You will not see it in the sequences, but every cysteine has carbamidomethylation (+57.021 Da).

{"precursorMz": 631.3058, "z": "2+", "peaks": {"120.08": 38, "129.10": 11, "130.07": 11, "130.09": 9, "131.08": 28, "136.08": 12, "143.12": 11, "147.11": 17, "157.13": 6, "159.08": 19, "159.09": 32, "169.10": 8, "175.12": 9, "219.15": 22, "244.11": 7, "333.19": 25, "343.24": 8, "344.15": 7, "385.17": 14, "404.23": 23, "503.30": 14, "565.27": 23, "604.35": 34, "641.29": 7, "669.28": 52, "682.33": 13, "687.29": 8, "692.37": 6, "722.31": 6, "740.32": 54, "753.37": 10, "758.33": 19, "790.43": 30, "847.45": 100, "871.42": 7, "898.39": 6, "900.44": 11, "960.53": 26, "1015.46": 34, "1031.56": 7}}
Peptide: FVDFACTVFR
Chance of being right: 99%
Modifications: only the fixed ones
Formula: C59H84N14O15S
Theoretical neutral mass: 1260.5961 Da
Mass error: +0.7 ppm
Cleavages seen: 5 of 9
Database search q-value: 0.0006
Protein match: MYND-type domain-containing protein (Tb11.01.8400, Q381B9)
Residues: 310-319
Taxon: Trypanosoma brucei
Order taken from the database: F1-V2, C6-F9
Fragment matches: 120.08: imm F, 1015.46: y8, 404.23: y3-NH3, 219.15: a2, 682.33: y5, 900.44: y7, 753.37: y6, 175.12: y1, 722.31: b6-H2O

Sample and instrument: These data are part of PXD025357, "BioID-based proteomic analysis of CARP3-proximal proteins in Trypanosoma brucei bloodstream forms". The sample comes from Trypanosoma brucei. The study asks which proteins lie close to the flagellar tip protein CARP3, which is needed for social motility and tsetse fly salivary gland colonization in Trypanosoma brucei. Sample details: material: cells; time: bloodstream form. Protein cleavage by trypsin. What were the spectra measured on? Q Exactive. Peaks come from MaxQuant's processed lists, in which most multiply charged fragments are given as 1+.